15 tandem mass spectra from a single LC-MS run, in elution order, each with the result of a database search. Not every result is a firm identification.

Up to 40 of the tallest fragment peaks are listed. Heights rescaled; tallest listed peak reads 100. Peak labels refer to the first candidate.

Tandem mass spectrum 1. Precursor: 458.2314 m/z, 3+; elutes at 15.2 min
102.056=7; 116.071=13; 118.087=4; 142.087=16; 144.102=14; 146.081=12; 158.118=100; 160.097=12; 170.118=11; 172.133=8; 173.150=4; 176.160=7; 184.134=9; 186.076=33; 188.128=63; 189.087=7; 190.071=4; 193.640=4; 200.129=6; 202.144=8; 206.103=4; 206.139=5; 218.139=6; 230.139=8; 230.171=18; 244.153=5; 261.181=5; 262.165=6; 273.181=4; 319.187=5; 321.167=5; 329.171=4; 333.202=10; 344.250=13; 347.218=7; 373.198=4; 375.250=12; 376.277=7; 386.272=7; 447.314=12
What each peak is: no assignments
Match: not identified

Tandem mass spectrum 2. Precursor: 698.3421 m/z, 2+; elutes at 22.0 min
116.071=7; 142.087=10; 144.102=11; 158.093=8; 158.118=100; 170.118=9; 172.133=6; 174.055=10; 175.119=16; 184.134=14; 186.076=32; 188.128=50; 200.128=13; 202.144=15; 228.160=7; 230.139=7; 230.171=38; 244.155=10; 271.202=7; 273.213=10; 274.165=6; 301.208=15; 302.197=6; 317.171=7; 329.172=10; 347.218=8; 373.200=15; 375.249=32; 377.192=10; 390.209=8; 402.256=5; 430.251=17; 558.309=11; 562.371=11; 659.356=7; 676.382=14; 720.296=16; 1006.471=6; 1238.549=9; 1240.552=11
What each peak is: 175.119 is y1; 390.209 is y3; 301.208 is b1; 430.251 is b2; 558.309 is b3; 659.356 is b4; 1006.471 is b6; 158.093 is y1-NH3; 720.296 is y5-NH3; 273.213 is a1; 402.256 is a2; 230.171 is tag ion
Match: (+229.16)-AEQTW(+31.99)ENTR
Estimated confidence: highly likely, 90%
Other possibilities: nothing close
Mods: a TMT 6/10/11-plex tag on the N-terminus and dioxidation on W5
Precursor mass error: +4.8 ppm
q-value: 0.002

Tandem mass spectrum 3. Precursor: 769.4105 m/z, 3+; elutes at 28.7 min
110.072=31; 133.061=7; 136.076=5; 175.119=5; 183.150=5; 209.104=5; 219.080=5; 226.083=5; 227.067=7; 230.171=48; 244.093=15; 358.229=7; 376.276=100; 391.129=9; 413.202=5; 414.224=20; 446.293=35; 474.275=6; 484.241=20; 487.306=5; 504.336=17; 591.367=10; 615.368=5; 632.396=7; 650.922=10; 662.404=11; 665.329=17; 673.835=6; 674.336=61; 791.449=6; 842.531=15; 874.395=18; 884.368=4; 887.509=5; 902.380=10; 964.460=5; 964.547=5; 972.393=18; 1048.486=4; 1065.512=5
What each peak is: 376.276 is y1; 504.336 is y2; 632.396 is y3; 842.531 is y5; 650.922 is y7++; 887.509 is y11++; 244.093 is b2; 391.129 is b3; 487.306 is y2-NH3; 615.368 is y3-NH3; 226.083 is b2-H2O; 227.067 is b2-NH3; 230.171 is tag ion
Match: DQM(+15.99)AATEQDK(+229.16)TPLQQK(+229.16)
Estimated confidence: almost certain, 99%
Other possibilities: nothing close
Mods: oxidation on M3, a TMT 6/10/11-plex tag on K10 and a TMT 6/10/11-plex tag on K16
Precursor mass error: +4.6 ppm
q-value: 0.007

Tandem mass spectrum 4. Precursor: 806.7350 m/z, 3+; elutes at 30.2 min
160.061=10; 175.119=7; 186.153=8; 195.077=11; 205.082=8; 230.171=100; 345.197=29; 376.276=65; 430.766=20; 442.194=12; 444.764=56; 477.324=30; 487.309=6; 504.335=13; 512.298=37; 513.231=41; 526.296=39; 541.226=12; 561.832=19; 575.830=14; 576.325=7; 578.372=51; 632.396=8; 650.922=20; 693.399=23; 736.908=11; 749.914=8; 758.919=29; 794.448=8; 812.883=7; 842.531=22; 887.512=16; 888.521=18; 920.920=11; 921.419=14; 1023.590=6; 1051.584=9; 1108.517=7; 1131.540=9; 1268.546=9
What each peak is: 376.276 is y1; 477.324 is y2; 578.372 is y3; 693.399 is y4; 794.448 is y5; 1108.517 is y8; 1268.546 is y9; 345.197 is b1; 888.521 is b4; 444.764 is b4++; 1051.584 is b5; 526.296 is b5++; 575.830 is b6++; 812.883 is b10++; 920.920 is b12++; 1023.590 is a5; 230.171 is tag ion; 921.419 is b12++ M+1
Match: (+229.16)-DK(+229.16)GEYVC(+57.02)D(-18.01)C(+57.02)GTDTTK(+229.16)
Estimated confidence: highly likely, 85%
Other possibilities: another sequence or form [less likely, 15%]
Mods: a TMT 6/10/11-plex tag on the N-terminus, a TMT 6/10/11-plex tag on K2, carbamidomethylation on C7, dehydration on D8, carbamidomethylation on C9 and a TMT 6/10/11-plex tag on K15
Precursor mass error: +0.8 ppm
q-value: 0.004

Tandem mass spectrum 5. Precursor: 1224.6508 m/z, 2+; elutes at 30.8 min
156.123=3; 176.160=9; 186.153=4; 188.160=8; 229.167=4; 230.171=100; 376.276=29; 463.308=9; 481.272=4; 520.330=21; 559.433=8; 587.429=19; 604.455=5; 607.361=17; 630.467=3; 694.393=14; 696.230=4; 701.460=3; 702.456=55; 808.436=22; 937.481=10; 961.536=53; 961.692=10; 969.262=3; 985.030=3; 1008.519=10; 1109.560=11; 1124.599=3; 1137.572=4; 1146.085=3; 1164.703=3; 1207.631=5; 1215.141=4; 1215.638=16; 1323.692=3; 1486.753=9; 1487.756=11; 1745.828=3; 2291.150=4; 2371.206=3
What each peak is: 376.276 is y1; 463.308 is y2; 520.330 is y3; 607.361 is y4; 694.393 is y5; 808.436 is y6; 937.481 is y7; 1008.519 is y8; 1109.560 is y9; 1323.692 is y11; 1486.753 is y12; 1745.828 is y15; 587.429 is b1; 702.456 is b2; 961.536 is b5; 1124.599 is b6; 1207.631 is b7-H2O; 559.433 is a1; 1215.141 is prec-H2O++; 1215.638 is prec-NH3++; 230.171 is tag ion; 1487.756 is y12 M+1
Match: (+229.16)-K(+229.16)DSGDYTITAENSSGSK(+229.16) with an M+1 precursor
Estimated confidence: almost certain, 99%
Other possibilities: nothing close
Mods: a TMT 6/10/11-plex tag on the N-terminus, a TMT 6/10/11-plex tag on K1 and a TMT 6/10/11-plex tag on K17
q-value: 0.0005

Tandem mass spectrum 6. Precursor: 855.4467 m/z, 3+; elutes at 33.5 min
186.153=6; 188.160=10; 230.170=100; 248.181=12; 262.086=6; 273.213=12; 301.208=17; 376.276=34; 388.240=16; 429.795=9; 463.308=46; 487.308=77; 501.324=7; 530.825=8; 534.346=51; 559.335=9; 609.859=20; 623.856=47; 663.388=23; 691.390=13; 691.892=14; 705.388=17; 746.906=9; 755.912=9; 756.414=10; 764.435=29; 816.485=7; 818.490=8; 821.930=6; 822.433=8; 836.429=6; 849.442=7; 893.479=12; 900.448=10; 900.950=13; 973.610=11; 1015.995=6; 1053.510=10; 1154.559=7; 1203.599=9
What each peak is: 376.276 is y1; 463.308 is y2; 534.346 is y3; 663.388 is y4; 764.435 is y5; 893.479 is y6; 1053.510 is y7; 1154.559 is y8; 301.208 is b1; 388.240 is b2; 501.324 is b3; 429.795 is b4++; 973.610 is b5; 487.308 is b5++; 530.825 is b6++; 559.335 is b7++; 623.856 is b8++; 705.388 is b9++; 755.912 is b10++; 900.448 is b12++; 746.906 is b10-H2O++; 273.213 is a1; 849.442 is prec-NH3+++; 262.086 is int TC(+57.02); 230.170 is tag ion; 756.414 is b10++ M+1; 900.950 is b12++ M+1
Match: (+229.16)-ASLK(+229.16)DSGEYTC(+57.02)ETEASK(+229.16) with an M+1 precursor
Estimated confidence: almost certain, 99%
Other possibilities: nothing close
Mods: a TMT 6/10/11-plex tag on the N-terminus, a TMT 6/10/11-plex tag on K4, carbamidomethylation on C11 and a TMT 6/10/11-plex tag on K17
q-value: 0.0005

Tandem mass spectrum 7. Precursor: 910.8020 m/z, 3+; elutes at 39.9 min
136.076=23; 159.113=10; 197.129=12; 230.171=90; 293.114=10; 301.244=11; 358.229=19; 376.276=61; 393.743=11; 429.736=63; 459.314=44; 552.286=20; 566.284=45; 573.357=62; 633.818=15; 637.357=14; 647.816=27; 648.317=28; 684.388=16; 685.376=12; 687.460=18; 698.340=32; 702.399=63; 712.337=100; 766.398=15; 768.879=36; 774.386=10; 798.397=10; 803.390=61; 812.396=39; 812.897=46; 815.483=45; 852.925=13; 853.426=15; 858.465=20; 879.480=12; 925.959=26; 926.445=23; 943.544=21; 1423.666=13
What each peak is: 376.276 is y1; 637.357 is y3; 766.398 is y4; 879.480 is y5; 358.229 is b1; 858.465 is b6; 429.736 is b6++; 566.284 is b9++; 647.816 is b10++; 1423.666 is b11; 712.337 is b11++; 768.879 is b12++; 812.396 is b13++; 925.959 is b15++; 459.314 is y2-CH4SO; 573.357 is y3-CH4SO; 702.399 is y4-CH4SO; 815.483 is y5-CH4SO; 943.544 is y6-CH4SO; 803.390 is b13-H2O++; 852.925 is b14-H2O++; 293.114 is int EY; 136.076 is imm(Y); 230.171 is tag ion; 648.317 is b10++ M+1; 812.897 is b13++ M+1; 853.426 is b14-H2O++ M+1
Match: (+229.16)-QAARSDSGEYELSVQIENM(+15.99)K(+229.16) with an M+1 precursor
Estimated confidence: almost certain, 99%
Other possibilities: nothing close
Mods: a TMT 6/10/11-plex tag on the N-terminus, oxidation on M19 and a TMT 6/10/11-plex tag on K20
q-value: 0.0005

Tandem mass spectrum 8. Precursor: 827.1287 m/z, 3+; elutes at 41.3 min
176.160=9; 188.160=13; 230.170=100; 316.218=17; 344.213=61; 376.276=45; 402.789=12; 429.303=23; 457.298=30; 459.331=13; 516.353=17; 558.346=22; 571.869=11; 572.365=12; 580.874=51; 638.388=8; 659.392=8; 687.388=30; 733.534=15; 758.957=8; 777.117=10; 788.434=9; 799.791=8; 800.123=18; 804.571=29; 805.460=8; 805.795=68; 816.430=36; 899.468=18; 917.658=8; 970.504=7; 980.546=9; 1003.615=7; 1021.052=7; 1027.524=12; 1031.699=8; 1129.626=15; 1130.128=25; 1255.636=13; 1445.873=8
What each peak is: 376.276 is y1; 344.213 is b1; 457.298 is b2; 558.346 is b3; 687.388 is b4; 816.430 is b5; 899.468 is b6-CH4SO; 970.504 is b7-CH4SO; 316.218 is a1; 429.303 is a2; 659.392 is a4; 788.434 is a5; 230.170 is tag ion
Match: (+229.16)-NLTEEM(+15.99)AALDEAVVRLTK(+229.16) with an M+2 precursor
Estimated confidence: more likely than not, 75%
Other possibilities: another sequence or form [less likely, 25%]

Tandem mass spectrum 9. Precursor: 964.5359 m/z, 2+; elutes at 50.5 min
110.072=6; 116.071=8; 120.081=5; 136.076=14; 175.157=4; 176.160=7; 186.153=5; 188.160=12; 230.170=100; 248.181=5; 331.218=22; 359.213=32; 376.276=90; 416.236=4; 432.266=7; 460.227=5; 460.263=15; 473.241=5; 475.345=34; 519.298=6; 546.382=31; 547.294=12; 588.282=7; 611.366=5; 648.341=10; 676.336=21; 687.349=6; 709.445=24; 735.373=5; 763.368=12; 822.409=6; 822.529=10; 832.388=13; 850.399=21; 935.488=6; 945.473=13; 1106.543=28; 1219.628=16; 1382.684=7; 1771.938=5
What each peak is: 376.276 is y1; 475.345 is y2; 546.382 is y3; 709.445 is y4; 822.529 is y5; 359.213 is b1; 460.263 is b2; 547.294 is b3; 676.336 is b4; 763.368 is b5; 850.399 is b6; 1106.543 is b8; 1219.628 is b9; 1382.684 is b10; 832.388 is b6-H2O; 945.473 is b7-H2O; 331.218 is a1; 432.266 is a2; 519.298 is a3; 648.341 is a4; 735.373 is a5; 822.409 is a6; 136.076 is imm(Y); 230.170 is tag ion
Match: (+229.16)-ETSESSLE(+14.02)LYAVK(+229.16)
Estimated confidence: highly likely, 90%
Other possibilities: nothing close
Mods: a TMT 6/10/11-plex tag on the N-terminus, methylation on E8 and a TMT 6/10/11-plex tag on K13
Precursor mass error: +0.9 ppm
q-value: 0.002

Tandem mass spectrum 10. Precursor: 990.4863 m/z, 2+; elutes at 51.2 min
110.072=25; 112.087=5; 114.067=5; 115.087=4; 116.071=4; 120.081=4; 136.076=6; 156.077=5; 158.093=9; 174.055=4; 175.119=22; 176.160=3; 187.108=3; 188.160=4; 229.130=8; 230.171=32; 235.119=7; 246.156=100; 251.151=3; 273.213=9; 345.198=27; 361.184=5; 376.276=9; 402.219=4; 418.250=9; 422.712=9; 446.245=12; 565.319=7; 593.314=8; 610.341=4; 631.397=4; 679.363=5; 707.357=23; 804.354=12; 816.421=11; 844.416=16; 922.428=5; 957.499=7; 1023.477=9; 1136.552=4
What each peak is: 175.119 is y1; 246.156 is y2; 361.184 is y3; 922.428 is y7; 1023.477 is y8; 1136.552 is y9; 345.198 is b1; 446.245 is b2; 593.314 is b3; 707.357 is b4; 844.416 is b5; 957.499 is b6; 158.093 is y1-NH3; 229.130 is y2-NH3; 804.354 is y6-NH3; 418.250 is a2; 565.319 is a3; 679.363 is a4; 816.421 is a5; 251.151 is int HL; 110.072 is imm(H); 112.087 is imm(R-NH3); 120.081 is imm(F); 230.171 is tag ion
Match: (+229.16)-DTFNHLTTW(+31.99)LEDAR
Estimated confidence: highly likely, 85%
Other possibilities: another sequence or form [less likely, 15%]
Mods: a TMT 6/10/11-plex tag on the N-terminus and dioxidation on W9
Precursor mass error: -0.4 ppm
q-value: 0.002

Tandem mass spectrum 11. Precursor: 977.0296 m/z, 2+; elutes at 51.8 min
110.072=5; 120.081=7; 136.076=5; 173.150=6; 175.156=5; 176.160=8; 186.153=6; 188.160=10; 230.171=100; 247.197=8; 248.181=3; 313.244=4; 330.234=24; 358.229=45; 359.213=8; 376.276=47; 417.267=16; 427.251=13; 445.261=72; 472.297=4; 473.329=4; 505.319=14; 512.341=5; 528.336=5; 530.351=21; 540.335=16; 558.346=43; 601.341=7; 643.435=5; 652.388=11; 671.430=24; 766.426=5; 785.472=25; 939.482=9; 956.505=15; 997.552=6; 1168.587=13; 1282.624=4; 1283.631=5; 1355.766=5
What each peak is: 376.276 is y1; 505.319 is y2; 652.388 is y3; 766.426 is y4; 956.505 is y5; 1168.587 is y7; 1282.624 is y8; 358.229 is b1; 445.261 is b2; 558.346 is b3; 671.430 is b4; 785.472 is b5; 997.552 is b7; 939.482 is y5-NH3; 427.251 is b2-H2O; 540.335 is b3-H2O; 330.234 is a1; 417.267 is a2; 530.351 is a3; 643.435 is a4; 120.081 is imm(F); 230.171 is tag ion; 1283.631 is y8 M+1
Match: (+229.16)-QSIINPDW(+3.99)NFEK(+229.16)
Estimated confidence: highly likely, 90%
Other possibilities: nothing close
Mods: a TMT 6/10/11-plex tag on the N-terminus, oxidation to kynurenine on W8 and a TMT 6/10/11-plex tag on K12
Precursor mass error: +1.9 ppm
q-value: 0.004

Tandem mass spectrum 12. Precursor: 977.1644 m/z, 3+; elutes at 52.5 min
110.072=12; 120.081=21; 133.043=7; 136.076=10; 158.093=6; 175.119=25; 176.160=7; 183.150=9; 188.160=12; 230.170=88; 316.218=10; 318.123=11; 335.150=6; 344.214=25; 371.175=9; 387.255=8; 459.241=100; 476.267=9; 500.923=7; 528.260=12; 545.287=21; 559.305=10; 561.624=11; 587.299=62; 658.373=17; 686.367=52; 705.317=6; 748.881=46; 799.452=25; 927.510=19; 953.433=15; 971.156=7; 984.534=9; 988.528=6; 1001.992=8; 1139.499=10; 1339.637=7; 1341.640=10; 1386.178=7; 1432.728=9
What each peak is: 175.119 is y1; 335.150 is y2; 545.287 is y4; 705.317 is y5; 953.433 is y7; 1139.499 is y9; 748.881 is y10++; 344.214 is b1; 459.241 is b2; 587.299 is b3; 686.367 is b4; 799.452 is b5; 927.510 is b6; 984.534 is b7; 1432.728 is b11; 988.528 is b14++; 158.093 is y1-NH3; 318.123 is y2-NH3; 528.260 is y4-NH3; 316.218 is a1; 559.305 is a3; 658.373 is a4; 971.156 is prec-NH3+++; 371.175 is int C(+57.02)PL; 120.081 is imm(F); 133.043 is imm(C(cam)); 230.170 is tag ion
Match: (+229.16)-NDQVLQGFSVDK(+229.16)GEFTC(+57.02)PLC(+57.02)R with an M+1 precursor
Estimated confidence: almost certain, 99%
Other possibilities: nothing close
Mods: a TMT 6/10/11-plex tag on the N-terminus, a TMT 6/10/11-plex tag on K12, carbamidomethylation on C17 and carbamidomethylation on C20
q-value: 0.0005

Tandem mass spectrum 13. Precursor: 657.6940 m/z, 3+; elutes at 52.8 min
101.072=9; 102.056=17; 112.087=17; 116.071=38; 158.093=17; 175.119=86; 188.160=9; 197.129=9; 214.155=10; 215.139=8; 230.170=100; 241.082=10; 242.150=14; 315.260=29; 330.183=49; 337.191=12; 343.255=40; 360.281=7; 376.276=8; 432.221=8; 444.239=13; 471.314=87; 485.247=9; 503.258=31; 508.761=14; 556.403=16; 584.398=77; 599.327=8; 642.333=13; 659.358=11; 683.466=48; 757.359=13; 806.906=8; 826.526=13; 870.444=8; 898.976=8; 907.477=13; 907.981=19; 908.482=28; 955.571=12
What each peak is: 175.119 is y1; 432.221 is y3; 503.258 is y4; 659.358 is y5; 330.183 is y5++; 444.239 is y7++; 508.761 is y8++; 343.255 is b1; 471.314 is b2; 584.398 is b3; 683.466 is b4; 826.526 is b5; 955.571 is b6; 898.976 is b13++; 158.093 is y1-NH3; 485.247 is y4-H2O; 642.333 is y5-NH3; 757.359 is y6-NH3; 870.444 is y7-NH3; 315.260 is a1; 556.403 is a3; 214.155 is int QL-CO; 242.150 is int QL; 101.072 is imm(Q); 102.056 is imm(E); 112.087 is imm(R-NH3); 230.170 is tag ion
Match: (+229.16)-IQLVE(+14.02)EELDRAQER
Estimated confidence: highly likely, 85%
Other possibilities: another sequence or form [less likely, 15%]
Mods: a TMT 6/10/11-plex tag on the N-terminus and methylation on E5
Precursor mass error: -1.7 ppm

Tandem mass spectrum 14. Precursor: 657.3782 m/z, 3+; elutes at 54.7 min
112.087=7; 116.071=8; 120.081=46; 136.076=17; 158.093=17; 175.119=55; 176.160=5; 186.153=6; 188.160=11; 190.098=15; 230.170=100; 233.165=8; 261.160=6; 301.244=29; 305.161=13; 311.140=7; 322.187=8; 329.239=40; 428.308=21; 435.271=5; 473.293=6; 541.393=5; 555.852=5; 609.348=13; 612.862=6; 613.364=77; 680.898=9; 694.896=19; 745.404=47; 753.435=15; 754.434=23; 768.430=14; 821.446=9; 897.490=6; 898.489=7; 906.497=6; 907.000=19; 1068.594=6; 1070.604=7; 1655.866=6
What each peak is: 175.119 is y1; 322.187 is y2; 435.271 is y3; 745.404 is y5; 609.348 is y7++; 821.446 is y11++; 329.239 is b1; 428.308 is b2; 541.393 is b3; 753.435 is b5; 555.852 is b6++; 613.364 is b7++; 694.896 is b8++; 768.430 is b9++; 158.093 is y1-NH3; 305.161 is y2-NH3; 301.244 is a1; 233.165 is int FL-CO; 261.160 is int FL; 311.140 is int YF; 473.293 is int DK(+229.16); 112.087 is imm(R-NH3); 120.081 is imm(F); 136.076 is imm(Y); 230.170 is tag ion
Match: (+229.16)-VVLD(-18.01)DK(+229.16)DYFLFR
Estimated confidence: about even, 45%
Other possibilities: (+229.16)-VVLDD(-18.01)K(+229.16)DYFLFR [about even, 45%]
Localization is not certain.

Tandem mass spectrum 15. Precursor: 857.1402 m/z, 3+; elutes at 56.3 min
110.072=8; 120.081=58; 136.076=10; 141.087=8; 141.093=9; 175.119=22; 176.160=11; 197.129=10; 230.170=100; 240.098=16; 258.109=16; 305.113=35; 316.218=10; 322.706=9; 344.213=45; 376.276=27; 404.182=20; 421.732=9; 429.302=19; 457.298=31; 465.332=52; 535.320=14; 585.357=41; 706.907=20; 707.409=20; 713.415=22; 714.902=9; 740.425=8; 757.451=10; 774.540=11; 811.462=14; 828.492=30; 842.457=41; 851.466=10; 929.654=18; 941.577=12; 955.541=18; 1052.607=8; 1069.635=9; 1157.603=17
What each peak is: 175.119 is y1; 757.451 is y5; 828.492 is y6; 941.577 is y7; 1069.635 is y8; 535.320 is y8++; 706.907 is y11++; 344.213 is b1; 457.298 is b2; 585.357 is b3; 713.415 is b4; 842.457 is b5; 955.541 is b6; 1157.603 is b8; 740.425 is y5-NH3; 811.462 is y6-NH3; 1052.607 is y8-NH3; 316.218 is a1; 429.302 is a2; 851.466 is prec-NH3+++; 240.098 is int AE(-18.01)G; 258.109 is int QE; 230.170 is tag ion; 707.409 is y11++ M+1
Match: (+229.16)-NLQQEISDLTEQIAE(-18.01)GGK(+229.16)R
Estimated confidence: highly likely, 85%
Other possibilities: another sequence or form [less likely, 15%]
Mods: a TMT 6/10/11-plex tag on the N-terminus, dehydration on E15 and a TMT 6/10/11-plex tag on K18
Precursor mass error: +2.9 ppm
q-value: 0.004

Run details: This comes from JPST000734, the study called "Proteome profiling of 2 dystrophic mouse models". organism=Mus musculus. Sample conditions: strain: C57BL/6 background; material: tibialis anterior muscle; health: mixed: healthy and Duchenne muscular dystrophy models; time: 16 weeks of age; multiplexed genotypes: wild type, mdx, mdx52 (3 mice each); fraction: IEF fraction 46. The proteins underwent trypsin digestion. The peptide ions were fragmented by HCD; the mass spectrometer was Q Exactive.